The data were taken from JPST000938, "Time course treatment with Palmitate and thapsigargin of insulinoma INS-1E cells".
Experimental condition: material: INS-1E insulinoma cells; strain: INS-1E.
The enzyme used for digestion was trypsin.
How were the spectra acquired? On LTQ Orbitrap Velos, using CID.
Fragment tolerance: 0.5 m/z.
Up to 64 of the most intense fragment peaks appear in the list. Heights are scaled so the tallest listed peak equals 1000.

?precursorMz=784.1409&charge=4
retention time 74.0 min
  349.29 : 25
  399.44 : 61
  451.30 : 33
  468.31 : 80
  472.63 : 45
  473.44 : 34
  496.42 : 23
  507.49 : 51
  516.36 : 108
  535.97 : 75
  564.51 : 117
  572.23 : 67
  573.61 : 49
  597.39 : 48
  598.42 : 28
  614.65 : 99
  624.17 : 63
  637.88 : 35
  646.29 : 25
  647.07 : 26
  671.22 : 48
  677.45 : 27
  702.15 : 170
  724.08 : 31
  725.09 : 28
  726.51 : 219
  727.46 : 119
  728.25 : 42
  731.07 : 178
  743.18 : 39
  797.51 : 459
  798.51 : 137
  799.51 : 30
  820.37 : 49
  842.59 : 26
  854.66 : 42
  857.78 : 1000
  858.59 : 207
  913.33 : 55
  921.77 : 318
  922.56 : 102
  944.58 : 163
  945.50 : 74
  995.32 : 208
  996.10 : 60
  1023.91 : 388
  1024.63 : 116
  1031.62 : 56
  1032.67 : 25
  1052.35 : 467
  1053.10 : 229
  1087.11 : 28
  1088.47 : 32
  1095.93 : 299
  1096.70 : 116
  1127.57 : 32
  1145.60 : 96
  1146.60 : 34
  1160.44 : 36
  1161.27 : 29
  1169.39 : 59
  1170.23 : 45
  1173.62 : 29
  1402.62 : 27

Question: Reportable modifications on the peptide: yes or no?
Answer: Modified: yes (an iTRAQ 8-plex tag on the N-terminus, an iTRAQ 8-plex tag on K18 and carbamidomethylation on C19).

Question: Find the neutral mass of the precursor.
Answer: A neutral mass of 3132.534 Da follows from (m/z − 1.00728) × 4.

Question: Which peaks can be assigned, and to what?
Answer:
854.66: y4
857.78: y11++
921.77: y12++
995.32: y13++
1023.91: y14++
1052.35: y15++
1095.93: y16++
731.07: y16+++
1169.39: y17++
468.31: b1
597.39: b2
726.51: b3
797.51: b4
944.58: b5
1031.62: b6
516.36: b6++
1088.47: b7
1145.60: b8
1127.57: b8-H2O
614.65: y7++ or y12+++
702.15: b10-H2O++ or y15+++
727.46: b3 iso1
798.51: b4 iso1
945.50: b5 iso1
1032.67: b6 iso1
1146.60: b8 iso1

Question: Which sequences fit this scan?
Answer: [iTRAQ8plex]-YEEAFSGGFQPYLLEEDK[iTRAQ8plex]C[Carbamidomethyl]SR (99%)